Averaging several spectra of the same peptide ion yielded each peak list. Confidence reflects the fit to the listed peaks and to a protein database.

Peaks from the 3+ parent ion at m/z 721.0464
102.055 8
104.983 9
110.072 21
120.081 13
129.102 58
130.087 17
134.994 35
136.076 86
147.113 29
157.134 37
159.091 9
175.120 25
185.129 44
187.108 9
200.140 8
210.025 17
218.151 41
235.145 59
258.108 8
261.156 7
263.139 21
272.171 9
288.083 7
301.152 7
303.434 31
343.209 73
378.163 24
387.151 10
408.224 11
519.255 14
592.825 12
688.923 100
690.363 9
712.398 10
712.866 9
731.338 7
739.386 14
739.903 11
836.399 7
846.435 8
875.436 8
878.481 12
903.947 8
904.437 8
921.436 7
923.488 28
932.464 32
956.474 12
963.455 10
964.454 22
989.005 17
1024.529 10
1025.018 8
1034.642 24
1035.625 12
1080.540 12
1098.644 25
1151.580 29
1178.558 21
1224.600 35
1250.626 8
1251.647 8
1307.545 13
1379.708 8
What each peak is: 185.129 b2, 157.134 a2, 932.464 y17 2+, 1151.580 y10, 175.120 y1, 989.005 y18 2+, 739.386 y13 2+, 120.081 Imm-F, 878.481 y7, 1080.540 y9, 387.151 int(GDDV), 1024.529 y19 2+, 846.435 y15 2+, 1025.018 y19 2+ isotope, 1251.647 y11 isotope, 904.437 y16 2+ isotope, 1250.626 y11, 903.947 y16 2+, 288.083 int(GDD)
Candidate peptides:
1) IAIGDDVVQVASDKQVNFSR (0.99)
Modifications: none
Formula: C93H153N27O32
Matched intensity: 24%
Backbone bonds with an ion: 11 of 19
Residues the ladder does not order: D6-V7, V8-Q9, S12-D13, K14-S19

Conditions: Sample species: Escherichia coli. Fragmentation was done with HCD.